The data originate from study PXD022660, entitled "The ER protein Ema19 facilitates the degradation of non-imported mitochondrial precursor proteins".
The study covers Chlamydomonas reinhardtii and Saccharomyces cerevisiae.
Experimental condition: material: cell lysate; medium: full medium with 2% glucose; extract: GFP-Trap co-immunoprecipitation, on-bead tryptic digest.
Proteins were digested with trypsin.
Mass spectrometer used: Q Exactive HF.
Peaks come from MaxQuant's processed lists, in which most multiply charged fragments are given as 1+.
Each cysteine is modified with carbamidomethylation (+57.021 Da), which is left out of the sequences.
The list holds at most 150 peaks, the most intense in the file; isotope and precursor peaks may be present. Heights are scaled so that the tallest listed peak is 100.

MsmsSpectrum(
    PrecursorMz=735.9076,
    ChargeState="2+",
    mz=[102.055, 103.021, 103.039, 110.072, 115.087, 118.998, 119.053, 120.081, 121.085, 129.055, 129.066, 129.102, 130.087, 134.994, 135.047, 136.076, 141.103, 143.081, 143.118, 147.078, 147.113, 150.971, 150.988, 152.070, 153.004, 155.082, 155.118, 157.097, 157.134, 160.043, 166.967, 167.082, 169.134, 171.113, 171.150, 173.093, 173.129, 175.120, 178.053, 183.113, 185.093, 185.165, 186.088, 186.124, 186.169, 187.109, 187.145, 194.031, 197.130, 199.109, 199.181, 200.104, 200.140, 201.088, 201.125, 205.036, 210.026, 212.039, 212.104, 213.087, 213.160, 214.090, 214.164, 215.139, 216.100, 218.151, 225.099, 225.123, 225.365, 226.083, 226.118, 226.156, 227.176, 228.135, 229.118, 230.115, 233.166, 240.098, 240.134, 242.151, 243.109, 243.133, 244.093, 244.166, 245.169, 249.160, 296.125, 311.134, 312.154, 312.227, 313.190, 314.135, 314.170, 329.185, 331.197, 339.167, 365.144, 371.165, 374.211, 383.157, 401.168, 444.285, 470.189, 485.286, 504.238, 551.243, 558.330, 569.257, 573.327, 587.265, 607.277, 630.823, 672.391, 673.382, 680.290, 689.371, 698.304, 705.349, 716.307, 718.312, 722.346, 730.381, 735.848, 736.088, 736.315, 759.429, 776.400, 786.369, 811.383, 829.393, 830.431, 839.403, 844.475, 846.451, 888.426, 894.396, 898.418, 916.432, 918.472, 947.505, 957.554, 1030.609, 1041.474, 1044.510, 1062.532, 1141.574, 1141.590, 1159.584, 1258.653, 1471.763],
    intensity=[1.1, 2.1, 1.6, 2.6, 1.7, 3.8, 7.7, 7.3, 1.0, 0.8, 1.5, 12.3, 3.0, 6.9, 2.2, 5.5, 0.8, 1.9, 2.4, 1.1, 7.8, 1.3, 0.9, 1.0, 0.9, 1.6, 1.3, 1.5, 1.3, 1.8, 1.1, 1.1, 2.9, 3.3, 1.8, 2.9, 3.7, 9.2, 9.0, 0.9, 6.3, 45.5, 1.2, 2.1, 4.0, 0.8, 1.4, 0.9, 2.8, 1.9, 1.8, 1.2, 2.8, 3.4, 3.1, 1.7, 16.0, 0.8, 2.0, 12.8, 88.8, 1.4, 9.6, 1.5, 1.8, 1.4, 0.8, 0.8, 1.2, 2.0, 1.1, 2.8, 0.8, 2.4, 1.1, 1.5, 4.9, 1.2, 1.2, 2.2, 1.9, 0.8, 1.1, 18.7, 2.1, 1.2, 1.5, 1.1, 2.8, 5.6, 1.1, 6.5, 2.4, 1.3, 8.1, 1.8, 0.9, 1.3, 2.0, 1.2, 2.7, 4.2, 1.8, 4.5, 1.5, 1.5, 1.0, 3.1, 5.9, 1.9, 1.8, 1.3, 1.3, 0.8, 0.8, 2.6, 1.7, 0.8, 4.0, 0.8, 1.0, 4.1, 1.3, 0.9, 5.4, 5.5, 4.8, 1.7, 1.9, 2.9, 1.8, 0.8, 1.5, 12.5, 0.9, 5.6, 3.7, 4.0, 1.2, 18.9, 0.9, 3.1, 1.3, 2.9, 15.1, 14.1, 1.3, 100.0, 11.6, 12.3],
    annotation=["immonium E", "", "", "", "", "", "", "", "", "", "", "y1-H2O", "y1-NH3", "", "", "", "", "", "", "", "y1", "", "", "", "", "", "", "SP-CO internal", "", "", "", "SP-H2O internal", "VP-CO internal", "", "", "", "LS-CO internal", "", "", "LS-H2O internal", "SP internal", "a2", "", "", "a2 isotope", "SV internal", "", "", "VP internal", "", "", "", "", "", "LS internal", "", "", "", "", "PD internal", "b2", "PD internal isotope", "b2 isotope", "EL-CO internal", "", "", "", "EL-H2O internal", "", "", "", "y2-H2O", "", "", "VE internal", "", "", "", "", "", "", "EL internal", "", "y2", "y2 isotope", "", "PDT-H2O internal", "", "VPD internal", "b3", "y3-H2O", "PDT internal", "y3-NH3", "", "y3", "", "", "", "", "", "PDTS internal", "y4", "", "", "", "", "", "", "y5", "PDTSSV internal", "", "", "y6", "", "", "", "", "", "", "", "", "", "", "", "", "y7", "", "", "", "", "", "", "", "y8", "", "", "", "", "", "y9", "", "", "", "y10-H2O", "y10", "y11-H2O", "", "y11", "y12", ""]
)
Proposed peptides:
* LVVPDTSSVELSPK (firm)
Chemical formula: C65H111N15O23; Monoisotopic mass: 1469.7977 Da; Precursor error: +2.0 ppm; Share of listed intensity explained: 65%; Backbone bonds with an ion: 12 of 13; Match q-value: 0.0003; Protein's organism: Saccharomyces cerevisiae; Measured neutral mass: 1469.801 Da